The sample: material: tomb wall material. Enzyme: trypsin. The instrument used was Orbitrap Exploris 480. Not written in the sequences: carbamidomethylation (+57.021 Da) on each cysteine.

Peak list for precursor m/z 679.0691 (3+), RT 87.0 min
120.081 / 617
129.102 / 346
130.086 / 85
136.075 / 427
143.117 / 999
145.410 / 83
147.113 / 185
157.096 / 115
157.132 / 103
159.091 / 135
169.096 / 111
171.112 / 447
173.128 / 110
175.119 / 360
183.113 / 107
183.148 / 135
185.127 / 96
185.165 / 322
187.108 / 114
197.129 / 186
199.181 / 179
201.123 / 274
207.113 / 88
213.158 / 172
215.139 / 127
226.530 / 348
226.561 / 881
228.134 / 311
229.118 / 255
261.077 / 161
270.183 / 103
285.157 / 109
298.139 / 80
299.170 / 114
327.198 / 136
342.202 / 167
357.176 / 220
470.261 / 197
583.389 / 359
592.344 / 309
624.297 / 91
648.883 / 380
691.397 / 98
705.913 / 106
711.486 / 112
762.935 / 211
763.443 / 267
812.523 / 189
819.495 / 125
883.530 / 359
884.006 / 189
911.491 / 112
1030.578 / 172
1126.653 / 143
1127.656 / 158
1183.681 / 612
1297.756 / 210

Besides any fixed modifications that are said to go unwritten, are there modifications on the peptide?
No, nothing to report.

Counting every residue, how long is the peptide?
The peptide is 20 residues long.

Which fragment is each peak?
175.119: y1 +R, 583.389: y5, 711.486: y6 +K, 812.523: y7 +T, 1126.653: y10 +NEA, 1183.681: y11 +G, 592.344: y11^2+, 648.883: y12^2+ +L, 762.935: y14^2+ +DI, 819.495: y15^2+ +L, 883.530: y17^2+ +GA, 171.112: b2 +GI, 270.183: b3 +V, 327.198: b4 +G, 143.117: a2, 228.134: internal VGA, 285.157: internal LGN, 342.202: internal LDI, 357.176: internal GALD, 763.443: y14^2+ isotope, 1127.656: y10 isotope

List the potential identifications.
GIVGALDILGNEATKPLVVR
Confidence: near certain

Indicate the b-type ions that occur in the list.
b2, b3 and b4.

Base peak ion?
The identity of the m/z 143.117 peak is a2: the first 2 residues (GI), charge 1+, minus CO.

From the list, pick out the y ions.
y1, y5, y6, y7, y10, y11, y12, y14, y15 and y17.

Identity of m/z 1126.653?
That's y10 at m/z 1126.653, in other words the last 10 residues (NEATKPLVVR), charge 1+.